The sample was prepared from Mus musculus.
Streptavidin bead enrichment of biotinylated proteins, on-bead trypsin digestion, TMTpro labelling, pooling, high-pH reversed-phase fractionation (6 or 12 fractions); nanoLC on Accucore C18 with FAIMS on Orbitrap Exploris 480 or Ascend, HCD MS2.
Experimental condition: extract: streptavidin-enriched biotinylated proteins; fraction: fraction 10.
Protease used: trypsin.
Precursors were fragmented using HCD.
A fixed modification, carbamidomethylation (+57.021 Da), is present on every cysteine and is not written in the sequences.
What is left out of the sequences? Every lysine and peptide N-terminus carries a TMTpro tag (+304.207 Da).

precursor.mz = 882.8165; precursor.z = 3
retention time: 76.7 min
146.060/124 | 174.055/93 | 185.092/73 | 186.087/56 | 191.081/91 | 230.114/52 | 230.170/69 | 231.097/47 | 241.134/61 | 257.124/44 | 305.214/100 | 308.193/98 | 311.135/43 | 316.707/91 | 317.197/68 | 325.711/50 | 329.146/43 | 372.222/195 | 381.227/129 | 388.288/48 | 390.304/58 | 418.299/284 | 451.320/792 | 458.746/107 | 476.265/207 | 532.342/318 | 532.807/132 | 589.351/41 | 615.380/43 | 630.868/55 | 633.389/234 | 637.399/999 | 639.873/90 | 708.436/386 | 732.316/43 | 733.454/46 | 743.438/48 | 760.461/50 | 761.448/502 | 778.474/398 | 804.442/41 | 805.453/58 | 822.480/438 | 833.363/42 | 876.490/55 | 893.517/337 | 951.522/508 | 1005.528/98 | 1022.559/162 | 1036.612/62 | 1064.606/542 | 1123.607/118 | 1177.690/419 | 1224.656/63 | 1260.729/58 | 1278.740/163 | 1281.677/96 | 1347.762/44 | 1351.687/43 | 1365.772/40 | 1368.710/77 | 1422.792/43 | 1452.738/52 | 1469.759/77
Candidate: INTQW(+3.99)LLTSGTTEANAWK
Reliability: high
Formula: C106[13C]14H190N26[15N]4O36; Calculated mass: 2645.4310 Da; Explained intensity: 75%; Cleavages seen: 17 of 17; Source protein: Streptavidin (P22629); Residues: 128-145; Species: Streptomyces avidinii; Order not fixed by the main ion series: none
Fragment annotation: int(AN) at 186.09 | int(TQ) at 230.11 | int(TE) at 231.10 | int(ANA) at 257.12 | cleaved tag at 305.21 | a1 at 390.30 | b1 at 418.30 | y1 at 451.32 | b2 at 532.34 | b3-H2O at 615.38 | b3 at 633.39 | y2 at 637.40 | y3 at 708.44 | a4 at 733.45 | b4-H2O at 743.44 | b4 at 761.45 | y4-NH3 at 805.45 | y4 at 822.48 | y5-NH3 at 876.49 | y5 at 893.52 | b5 at 951.52 | y6-NH3 at 1005.53 | y6 at 1022.56 | a6 at 1036.61 | b6 at 1064.61 | y7 at 1123.61 | b7 at 1177.69 | y8 at 1224.66 | b8-H2O at 1260.73 | b8 at 1278.74 | y9 at 1281.68 | b9-H2O at 1347.76 | y10-NH3 at 1351.69 | b9 at 1365.77 | y10 at 1368.71 | b10 at 1422.79 | y11-NH3 at 1452.74 | y11 at 1469.76